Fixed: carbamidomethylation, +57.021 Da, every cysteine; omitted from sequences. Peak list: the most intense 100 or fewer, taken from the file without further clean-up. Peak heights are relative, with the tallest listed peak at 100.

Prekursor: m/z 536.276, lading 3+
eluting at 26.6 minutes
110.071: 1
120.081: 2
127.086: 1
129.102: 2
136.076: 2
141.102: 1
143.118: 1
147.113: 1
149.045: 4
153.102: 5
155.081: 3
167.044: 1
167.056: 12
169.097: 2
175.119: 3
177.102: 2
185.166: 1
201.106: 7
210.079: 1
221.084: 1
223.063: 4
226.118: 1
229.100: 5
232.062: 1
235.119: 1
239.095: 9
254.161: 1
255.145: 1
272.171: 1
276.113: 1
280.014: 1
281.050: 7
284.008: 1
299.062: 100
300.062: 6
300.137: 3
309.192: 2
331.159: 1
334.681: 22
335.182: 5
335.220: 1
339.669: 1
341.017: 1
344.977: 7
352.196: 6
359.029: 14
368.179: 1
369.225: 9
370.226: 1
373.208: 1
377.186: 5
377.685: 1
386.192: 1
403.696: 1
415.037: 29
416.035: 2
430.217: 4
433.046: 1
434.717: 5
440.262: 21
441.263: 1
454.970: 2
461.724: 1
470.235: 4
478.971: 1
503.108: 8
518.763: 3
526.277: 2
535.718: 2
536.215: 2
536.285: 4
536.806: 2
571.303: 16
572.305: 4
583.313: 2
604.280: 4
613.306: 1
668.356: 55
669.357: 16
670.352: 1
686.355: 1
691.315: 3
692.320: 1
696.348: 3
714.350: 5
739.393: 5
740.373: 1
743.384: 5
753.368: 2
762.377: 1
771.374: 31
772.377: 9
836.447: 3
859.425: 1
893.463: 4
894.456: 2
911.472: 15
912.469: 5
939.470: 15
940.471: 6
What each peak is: y1 = 175.119 | y2 = 272.171 | y3 = 369.225 | y4 = 440.262 | y5 = 571.303 | y6 = 668.356 | y6++ = 334.681 | y7 = 739.393 | y8 = 836.447 | y9 = 893.463 | b2 = 254.161 | b5 = 526.277 | b6 = 613.306 | b7 = 714.350 | b8 = 771.374 | b8++ = 386.192 | b9++ = 434.717 | b10 = 939.470 | b10++ = 470.235 | b11++ = 518.763 | y2-NH3 = 255.145 | y3-NH3 = 352.196 | b7-H2O = 696.348 | b8-H2O = 753.368 | b8-H2O++ = 377.186 | b10-NH3++ = 461.724 | a7 = 686.355 | a8 = 743.384 | a10 = 911.472 | int(PG-CO) = 127.086 | int(PA-CO) = 141.102 | int(PG) = 155.081 | int(PA) = 169.097 | int(PM-CO) = 201.106 | int(GPA) = 226.118 | int(PM) = 229.100 | int(APM) = 300.137 | y6++ M+1 = 335.182 | y3 M+1 = 370.226 | b8-H2O++ M+1 = 377.685 | y4 M+1 = 441.263 | y5 M+1 = 572.305 | y6 M+1 = 669.357 | b8 M+1 = 772.377 | a10 M+1 = 912.469 | b10 M+1 = 940.471
Peptide call: RPGTNSTGPAPMAPPR
Certainty: secure
Close rivals: none
Modified residues: none | Calculated monoisotopic mass: 1605.8046 Da | Explained intensity: 54% | Source protein: Transcription intermediary factor 1-beta (TRIM28, Q13263) | Location: 412-427 | Taxon: Homo sapiens | Neutral mass: 1605.806 Da | Order not shown by the fragments: R1-P2, G3-N5

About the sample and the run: Organism(s): Homo sapiens. Fragmentation mode: HCD.